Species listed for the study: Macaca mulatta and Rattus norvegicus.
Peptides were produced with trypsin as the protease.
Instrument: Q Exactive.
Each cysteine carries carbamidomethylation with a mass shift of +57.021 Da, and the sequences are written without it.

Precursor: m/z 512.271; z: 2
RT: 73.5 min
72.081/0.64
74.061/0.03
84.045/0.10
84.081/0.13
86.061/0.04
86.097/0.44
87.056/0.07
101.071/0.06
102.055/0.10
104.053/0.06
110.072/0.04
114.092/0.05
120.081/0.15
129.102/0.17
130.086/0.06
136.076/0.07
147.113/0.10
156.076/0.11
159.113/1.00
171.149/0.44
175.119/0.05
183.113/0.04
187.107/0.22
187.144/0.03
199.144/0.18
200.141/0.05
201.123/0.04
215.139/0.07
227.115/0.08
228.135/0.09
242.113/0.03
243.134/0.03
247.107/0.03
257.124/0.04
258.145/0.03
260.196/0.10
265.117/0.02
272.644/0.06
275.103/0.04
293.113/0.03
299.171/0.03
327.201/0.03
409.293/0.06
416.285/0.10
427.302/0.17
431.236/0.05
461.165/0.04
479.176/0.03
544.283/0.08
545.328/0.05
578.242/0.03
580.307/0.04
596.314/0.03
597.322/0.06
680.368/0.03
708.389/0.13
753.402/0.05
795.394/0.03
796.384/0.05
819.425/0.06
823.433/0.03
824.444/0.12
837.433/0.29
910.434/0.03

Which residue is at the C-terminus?
K = lysine.

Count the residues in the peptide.
It contains 9 residues.

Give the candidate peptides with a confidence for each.
SVEYEGVLK [99%]

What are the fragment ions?
immonium V = 72.081 | immonium E-18 = 84.045 | immonium K-17 = 84.081 | immonium L/I = 86.097 | immonium E = 102.055 | y1-18 = 129.102 | y1-17 = 130.086 | immonium Y = 136.076 | y1 = 147.113 | a2 = 159.113 | b2 = 187.107 | y2 = 260.196 | EY-28 internal = 265.117 | EY-18 internal = 275.103 | EY internal = 293.113 | y4 = 416.285 | EYEG internal = 479.176 | y5 = 545.328 | y6 = 708.389 | y7-18 = 819.425 | y7 = 837.433

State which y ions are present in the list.
y1, y2, y4, y5, y6 and y7.

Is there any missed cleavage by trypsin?
Zero missed sites.

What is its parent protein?
TP53-binding protein 1 (TP53BP1, H9EW55, Macaca mulatta), residues 814 to 822 (not unique: other genes encoding it, 1).